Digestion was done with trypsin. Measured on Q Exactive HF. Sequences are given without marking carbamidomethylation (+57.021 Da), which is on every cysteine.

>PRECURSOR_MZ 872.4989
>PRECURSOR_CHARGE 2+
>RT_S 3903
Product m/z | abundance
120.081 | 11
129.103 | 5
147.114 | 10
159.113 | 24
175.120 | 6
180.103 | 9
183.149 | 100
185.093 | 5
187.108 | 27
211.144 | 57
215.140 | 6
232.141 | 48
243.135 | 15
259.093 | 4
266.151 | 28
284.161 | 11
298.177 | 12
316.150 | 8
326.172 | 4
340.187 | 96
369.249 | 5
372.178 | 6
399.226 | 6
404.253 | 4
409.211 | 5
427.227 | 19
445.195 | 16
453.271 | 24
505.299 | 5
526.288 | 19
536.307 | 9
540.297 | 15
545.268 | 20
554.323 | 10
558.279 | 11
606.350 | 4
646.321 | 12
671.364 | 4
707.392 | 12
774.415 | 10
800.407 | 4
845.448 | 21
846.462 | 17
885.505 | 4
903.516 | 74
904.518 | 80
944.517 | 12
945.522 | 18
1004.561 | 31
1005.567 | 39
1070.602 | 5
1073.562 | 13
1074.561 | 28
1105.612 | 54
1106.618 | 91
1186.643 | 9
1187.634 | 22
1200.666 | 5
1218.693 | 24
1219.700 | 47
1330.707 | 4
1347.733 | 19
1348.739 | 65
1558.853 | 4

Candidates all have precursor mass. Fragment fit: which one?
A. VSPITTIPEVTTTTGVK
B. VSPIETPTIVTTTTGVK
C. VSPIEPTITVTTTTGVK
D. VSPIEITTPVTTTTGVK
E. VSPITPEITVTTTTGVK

Answer D: VSPIEITTPVTTTTGVK. Count of matched b and y ions: 8 for A, 10 for B, 10 for C, 13 for D and 8 for E.

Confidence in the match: probable, 90%
Peaks accounted for:
ion	m/z
int PIE	340.187
y9 M+1	904.518
y9	903.516
y11	1105.612
y10 M+1	1005.567
y10	1004.561
b3-H2O	266.151
b2	187.108
int PIEI	453.271
a2	159.113
y12	1218.693
y13	1347.733
b5	526.288
y7	707.392
int SPI	298.177
b3	284.161
int PIEIT	554.323
y1	147.114
int TTPV	399.226
y12-H2O	1200.666
y1-H2O	129.103
y5	505.299
y4	404.253
y13-NH3	1330.707
y6	606.350
y9-H2O	885.505